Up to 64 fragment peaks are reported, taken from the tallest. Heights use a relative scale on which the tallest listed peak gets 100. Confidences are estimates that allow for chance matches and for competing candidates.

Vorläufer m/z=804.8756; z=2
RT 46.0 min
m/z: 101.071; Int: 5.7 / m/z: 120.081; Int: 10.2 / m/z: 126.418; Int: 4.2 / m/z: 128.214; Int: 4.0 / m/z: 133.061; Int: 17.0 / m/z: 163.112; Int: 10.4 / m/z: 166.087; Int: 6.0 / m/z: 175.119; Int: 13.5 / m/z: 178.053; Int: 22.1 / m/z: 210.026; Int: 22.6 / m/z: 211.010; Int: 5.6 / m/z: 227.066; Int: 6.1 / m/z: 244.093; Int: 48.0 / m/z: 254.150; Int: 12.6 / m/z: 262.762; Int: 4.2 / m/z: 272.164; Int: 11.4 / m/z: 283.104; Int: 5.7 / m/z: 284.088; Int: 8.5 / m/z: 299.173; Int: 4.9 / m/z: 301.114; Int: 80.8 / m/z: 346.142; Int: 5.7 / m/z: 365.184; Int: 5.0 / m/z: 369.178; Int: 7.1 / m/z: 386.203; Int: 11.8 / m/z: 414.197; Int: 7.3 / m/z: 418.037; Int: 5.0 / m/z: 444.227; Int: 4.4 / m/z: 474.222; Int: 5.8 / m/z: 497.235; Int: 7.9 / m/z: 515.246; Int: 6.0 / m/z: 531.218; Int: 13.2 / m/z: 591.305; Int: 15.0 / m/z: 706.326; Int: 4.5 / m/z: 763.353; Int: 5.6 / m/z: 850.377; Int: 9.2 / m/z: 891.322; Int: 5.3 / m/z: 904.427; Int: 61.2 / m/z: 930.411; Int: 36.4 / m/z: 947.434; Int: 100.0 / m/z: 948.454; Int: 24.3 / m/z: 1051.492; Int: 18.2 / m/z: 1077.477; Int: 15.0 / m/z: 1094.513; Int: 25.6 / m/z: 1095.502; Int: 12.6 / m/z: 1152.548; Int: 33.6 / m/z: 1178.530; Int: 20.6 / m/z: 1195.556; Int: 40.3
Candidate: DQGITFPSGDMQR[Deamidated]R (95%)
Mods: citrullination on R13
Precursor error: +0.3 ppm
Bonds covered: 10 of 13
Residues the ladder does not order: D1-Q2, M11-R13
Identified fragments:
947.434: y8
301.114: b3
244.093: b2
1195.556: y10
930.411: y8-NH3
1094.513: y9
1178.530: y10-NH3
1077.477: y9-NH3
591.305: y4
175.119: y1
386.203: a4
120.081: imm(F)
850.377: y7
284.088: b3-NH3
497.235: b5-H2O
414.197: b4
227.066: b2-NH3
515.246: b5
474.222: y8^2
101.071: imm(Q)
283.104: b3-H2O
763.353: y6
299.173: internal QGI
706.326: y5

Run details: Protein cleavage by trypsin. The measurements used Q Exactive as the mass spectrometer and HCD for fragmentation.